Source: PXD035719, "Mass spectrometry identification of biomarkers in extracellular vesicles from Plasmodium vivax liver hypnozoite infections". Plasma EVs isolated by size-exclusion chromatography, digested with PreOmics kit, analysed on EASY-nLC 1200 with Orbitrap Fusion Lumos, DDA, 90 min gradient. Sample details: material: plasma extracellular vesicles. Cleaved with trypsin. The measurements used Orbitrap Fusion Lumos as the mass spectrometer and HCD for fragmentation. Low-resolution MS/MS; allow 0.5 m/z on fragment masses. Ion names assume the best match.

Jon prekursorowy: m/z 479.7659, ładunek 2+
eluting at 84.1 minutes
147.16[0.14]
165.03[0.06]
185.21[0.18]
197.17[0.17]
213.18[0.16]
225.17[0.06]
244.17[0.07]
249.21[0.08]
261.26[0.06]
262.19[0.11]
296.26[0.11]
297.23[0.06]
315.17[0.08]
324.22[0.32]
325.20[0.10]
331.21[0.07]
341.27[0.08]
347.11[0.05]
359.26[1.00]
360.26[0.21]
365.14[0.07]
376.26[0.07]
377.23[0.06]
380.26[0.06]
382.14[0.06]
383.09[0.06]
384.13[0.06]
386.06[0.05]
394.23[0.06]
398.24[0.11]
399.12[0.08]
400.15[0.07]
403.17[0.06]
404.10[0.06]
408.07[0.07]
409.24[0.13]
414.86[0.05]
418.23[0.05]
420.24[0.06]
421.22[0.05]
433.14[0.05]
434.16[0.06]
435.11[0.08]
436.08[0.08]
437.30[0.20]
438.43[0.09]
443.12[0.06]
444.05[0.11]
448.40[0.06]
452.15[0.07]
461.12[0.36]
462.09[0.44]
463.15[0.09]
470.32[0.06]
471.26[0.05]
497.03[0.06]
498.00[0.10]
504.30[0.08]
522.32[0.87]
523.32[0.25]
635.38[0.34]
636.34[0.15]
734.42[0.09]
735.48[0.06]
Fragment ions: 147.16 = y1+ | 197.17 = a2+ | 225.17 = b2+ | 244.17 = y2-H2O+ | 262.19 = y2+ | 296.26 = a3+ | 324.22 = b3+ | 341.27 = y3-H2O+ | 359.26 = y3+ | 360.26 = y3+ isotope | 420.24 = b4-NH3+ | 437.30 = b4+ | 504.30 = y4-H2O+ | 522.32 = y4+ | 523.32 = y4+ isotope | 635.38 = y5+ | 636.34 = y5+ isotope | 734.42 = y6+
Matches:
1) [Gln->pyro-Glu]-QIVLYPDK [confident, 99%]
PTMs: cyclisation to pyroglutamate on the N-terminus
Chemical formula: C46H71N9O13
Share of listed intensity explained: 52%
Backbone bonds with an ion: 6 of 7
Precursor neutral mass: 957.517 Da
Residues the ladder does not order: Q1-I2